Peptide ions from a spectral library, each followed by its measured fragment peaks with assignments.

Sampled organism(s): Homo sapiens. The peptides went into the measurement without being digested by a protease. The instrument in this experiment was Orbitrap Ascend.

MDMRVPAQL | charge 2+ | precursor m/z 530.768
115.086 [1]
120.081 [3]
126.055 [2]
129.102 [3]
132.102 [11] y1
133.086 [2]
135.027 [1]
136.076 [2]
141.102 [3] int. PA-CO
155.082 [1]
157.134 [1]
169.098 [3] int. PA
173.092 [4]
174.059 [2]
183.149 [1]
185.165 [1]
186.124 [1]
197.129 [7] int. VP
201.069 [6]
201.087 [3]
203.140 [3]
211.145 [1]
219.080 [4] a2
225.123 [1]
229.118 [1]
231.077 [1]
239.149 [1]
242.150 [21] y2-H2O
243.134 [20] y2-NH3
247.075 [12] b2
260.160 [5] y2
271.124 [2]
282.181 [1]
288.150 [2] int. MR
297.156 [11] int. PAQ
300.153 [2]
303.149 [1]
314.172 [1] y3-NH3
316.137 [3]
317.147 [1] b5^2
344.183 [1]
351.657 [3]
373.181 [2]
383.706 [2]
387.219 [2] int. MRV
392.186 [1] b7-H2O^2
396.228 [1]
399.700 [2]
407.170 [1]
411.224 [8] y4-NH3
415.721 [1]
423.202 [1]
428.251 [11] y4
441.289 [1]
451.224 [3]
456.215 [2] b8-H2O^2
456.705 [1] b8-NH3^2
466.879 [1]
474.240 [2]
498.754 [2]
502.246 [2] int. DMRV
506.222 [1] a4
510.291 [1] y5-NH3
525.620 [2]
527.314 [7] y5
534.217 [20] b4
552.325 [2]
555.308 [16]
572.334 [5]
605.292 [14] a5
615.274 [2] b5-H2O
616.264 [1] b5-NH3
633.285 [43] b5
648.297 [7]
655.371 [4]
666.396 [3] y6-NH3
670.328 [6]
683.361 [15]
683.414 [2] y6
687.361 [7]
730.338 [11] b6
730.400 [2]
762.419 [4]
770.398 [2]
773.381 [29] a7
797.433 [8] y7-NH3
798.391 [17]
801.374 [100] b7
814.461 [20] y7
818.399 [24]
830.365 [16]
858.438 [5]
861.487 [9]
901.441 [4]
912.461 [21] y8-NH3
929.445 [45]
930.434 [16]
1042.506 [3]
1059.645 [8]
1060.557 [8]
Certainty: 99%

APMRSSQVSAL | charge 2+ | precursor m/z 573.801
110.072 [3]
120.081 [9]
129.103 [5]
131.082 [16] int. SA-CO
132.102 [13] y1
135.035 [5]
136.076 [19]
141.102 [3] a2
159.077 [12] int. SA
165.055 [4]
169.098 [4] b2
171.149 [11]
176.107 [4]
182.081 [11]
183.113 [3]
199.144 [3]
203.139 [26] y2
215.139 [5]
223.108 [3]
228.135 [3] int. QV
235.145 [3]
236.066 [3]
240.134 [4]
253.093 [17]
269.114 [6]
290.170 [9] y3
295.165 [3]
316.187 [6]
319.140 [3]
324.168 [7]
344.166 [12]
365.689 [3]
370.678 [3] b7-H2O^2
372.188 [3]
382.197 [5]
389.239 [3] y4
393.701 [12]
399.272 [4]
413.215 [5]
414.195 [6]
419.700 [3]
427.212 [5]
437.216 [4]
449.733 [3]
455.218 [8]
456.242 [3] b4
459.233 [3] int. RSSQ
460.193 [7]
468.736 [3]
483.755 [6]
485.251 [3]
494.256 [3]
509.282 [3]
509.818 [5]
517.244 [5]
517.799 [3]
524.768 [3]
543.274 [3] b5
564.753 [9]
565.292 [3] precursor-NH3^2
565.340 [5]
565.829 [7]
571.182 [4]
580.243 [3]
617.685 [3]
630.311 [4] b6
644.363 [3]
669.314 [14]
684.269 [6]
687.327 [11] int. PMRSSQ
716.322 [4]
726.293 [5]
730.366 [7] a7
740.337 [7]
741.373 [3]
758.362 [86] b7
784.323 [4]
787.404 [4]
827.383 [20]
829.437 [62] a8
845.391 [4]
853.422 [4]
855.418 [28]
857.432 [99] b8
873.427 [3]
880.416 [6]
884.909 [3]
898.422 [26]
900.465 [4]
915.457 [7]
926.452 [92] b9-H2O
933.984 [4]
944.462 [100] b9
946.406 [6]
947.405 [42]
978.507 [8] y9
987.509 [12] a10
997.489 [11] b10-H2O
1015.498 [55] b10
1146.573 [42]
Certainty: 99%

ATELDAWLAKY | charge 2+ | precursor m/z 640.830
110.399 [6]
111.044 [8]
113.643 [5]
119.049 [13]
120.081 [28]
129.102 [42]
130.065 [14]
131.401 [6]
132.102 [8]
133.086 [23]
136.076 [67] immonium Y
145.098 [14] a2
147.045 [13]
155.070 [7]
155.082 [14] b2-H2O
159.091 [15] immonium W
165.055 [35]
173.092 [12] b2
177.112 [14]
182.082 [42] y1
183.150 [8]
184.074 [11]
197.129 [9]
200.140 [12]
201.124 [7]
211.144 [6]
211.722 [6]
215.139 [16]
217.135 [7]
219.081 [7]
228.049 [6]
228.648 [6]
229.155 [41]
231.098 [8]
239.103 [9]
243.134 [16]
263.108 [8]
284.125 [26] b3-H2O
295.166 [13]
299.456 [6]
302.135 [9] b3
310.177 [25] y2
327.135 [7]
331.175 [8]
381.214 [12] y3
440.266 [15]
466.569 [7]
474.286 [25]
475.221 [9]
481.262 [11] y8-H2O^2
485.768 [12]
494.298 [24] y4
499.767 [13]
522.246 [100]
528.279 [17]
557.267 [9]
605.328 [10]
611.325 [8]
612.366 [13]
623.251 [12]
623.342 [10]
680.379 [18] y5
751.415 [19] y6
799.399 [10]
866.443 [46] y7
885.445 [15]
979.526 [54] y8
1025.586 [20]
1053.587 [44]
1056.223 [10]
1108.565 [72] y9
1275.077 [12]
Certainty: 99%